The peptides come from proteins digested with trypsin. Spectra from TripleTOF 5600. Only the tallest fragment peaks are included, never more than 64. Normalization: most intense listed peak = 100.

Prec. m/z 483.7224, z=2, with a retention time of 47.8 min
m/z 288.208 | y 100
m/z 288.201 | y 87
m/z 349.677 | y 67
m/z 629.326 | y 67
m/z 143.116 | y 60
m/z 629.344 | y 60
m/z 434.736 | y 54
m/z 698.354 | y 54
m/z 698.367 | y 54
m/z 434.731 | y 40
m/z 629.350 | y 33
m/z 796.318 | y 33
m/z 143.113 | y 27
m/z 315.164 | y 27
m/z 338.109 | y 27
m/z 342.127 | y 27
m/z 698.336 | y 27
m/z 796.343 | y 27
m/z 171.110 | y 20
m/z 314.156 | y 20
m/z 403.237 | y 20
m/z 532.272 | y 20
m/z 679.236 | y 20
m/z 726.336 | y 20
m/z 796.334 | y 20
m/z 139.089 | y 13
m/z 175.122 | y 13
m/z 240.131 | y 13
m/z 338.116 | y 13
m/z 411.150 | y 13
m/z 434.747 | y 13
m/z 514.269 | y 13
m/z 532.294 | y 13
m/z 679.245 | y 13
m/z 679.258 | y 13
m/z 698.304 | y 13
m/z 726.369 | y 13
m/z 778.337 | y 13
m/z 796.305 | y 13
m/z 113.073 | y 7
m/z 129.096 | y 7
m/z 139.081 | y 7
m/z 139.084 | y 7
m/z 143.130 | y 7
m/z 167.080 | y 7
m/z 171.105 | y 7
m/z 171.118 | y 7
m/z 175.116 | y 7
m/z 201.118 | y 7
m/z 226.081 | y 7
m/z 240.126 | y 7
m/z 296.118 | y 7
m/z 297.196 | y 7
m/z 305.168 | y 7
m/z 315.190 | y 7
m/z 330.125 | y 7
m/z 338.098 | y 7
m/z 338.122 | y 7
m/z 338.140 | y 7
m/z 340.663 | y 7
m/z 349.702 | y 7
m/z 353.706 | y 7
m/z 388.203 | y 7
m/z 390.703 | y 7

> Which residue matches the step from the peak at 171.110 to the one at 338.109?
For a gap of 166.999, the match is serine (S) with phosphorylation, with residue mass 166.998.

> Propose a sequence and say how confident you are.
AVS(ph)PEDLR - 0.99

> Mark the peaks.
175.122  y1+
288.201  y2+
403.237  y3+
532.272  y4+
629.326  y5+
315.164  y5++
796.318  y6+
171.110  b2+
338.109  b3+
679.236  b6+
514.269  y4-H2O+
698.354  y6-H3PO4+
349.677  y6-H3PO4++
240.131  b3-H3PO4+
143.116  a2+
434.731  parent-H3PO4++
342.127  int. PED

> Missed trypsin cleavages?
Missed sites: 0.

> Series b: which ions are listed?
b2, b3 and b6.